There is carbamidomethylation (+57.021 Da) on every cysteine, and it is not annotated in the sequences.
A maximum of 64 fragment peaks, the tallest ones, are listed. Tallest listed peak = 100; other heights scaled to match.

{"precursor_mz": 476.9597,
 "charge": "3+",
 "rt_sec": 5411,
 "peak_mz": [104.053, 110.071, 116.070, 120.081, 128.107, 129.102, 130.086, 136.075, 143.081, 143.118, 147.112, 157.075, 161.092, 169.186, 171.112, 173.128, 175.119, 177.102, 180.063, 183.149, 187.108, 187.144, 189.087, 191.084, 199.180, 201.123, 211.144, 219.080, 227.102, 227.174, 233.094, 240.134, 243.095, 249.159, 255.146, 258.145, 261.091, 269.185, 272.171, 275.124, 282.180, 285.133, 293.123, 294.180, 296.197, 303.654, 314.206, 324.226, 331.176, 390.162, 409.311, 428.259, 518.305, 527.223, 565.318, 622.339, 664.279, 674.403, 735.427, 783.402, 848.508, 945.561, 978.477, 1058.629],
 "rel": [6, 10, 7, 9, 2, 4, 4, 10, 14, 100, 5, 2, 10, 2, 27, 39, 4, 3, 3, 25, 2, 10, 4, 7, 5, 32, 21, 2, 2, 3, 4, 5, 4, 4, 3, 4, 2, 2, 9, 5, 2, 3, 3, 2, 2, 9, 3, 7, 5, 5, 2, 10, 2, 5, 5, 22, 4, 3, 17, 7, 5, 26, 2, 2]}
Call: AVSILPLLGHGVPR
Posterior probability: 99%
Molecular formula: C66H113N19O16
Mass error: -2.8 ppm
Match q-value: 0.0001
From protein: WW domain-binding protein 11 (WBP11, Q9Y2W2)
Taxon: Homo sapiens
Residues whose order the peaks leave open: A1-V2
Assigned peaks:
110.071	imm(H)
143.118	a2
171.112	b2
173.128	int(SI-CO)
175.119	y1
183.149	int(LP-CO)
187.108	int(VS)
199.180	int(IL-CO)
201.123	int(SI)
211.144	int(LP)
227.174	int(IL)
240.134	b3-H2O
255.146	y2-NH3
258.145	b3
272.171	y2
296.197	int(SIL-H2O)
314.206	int(SIL)
324.226	int(ILP)
428.259	y4
518.305	int(PLLGH)
565.318	y5
622.339	y6
735.427	y7
848.508	y8
945.561	y9
1058.629	b11

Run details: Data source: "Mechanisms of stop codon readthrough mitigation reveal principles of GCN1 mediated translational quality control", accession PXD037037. Species in the dataset: Caenorhabditis elegans and Homo sapiens. Protein digestion was performed with trypsin. Run on Q Exactive HF, fragmented with HCD.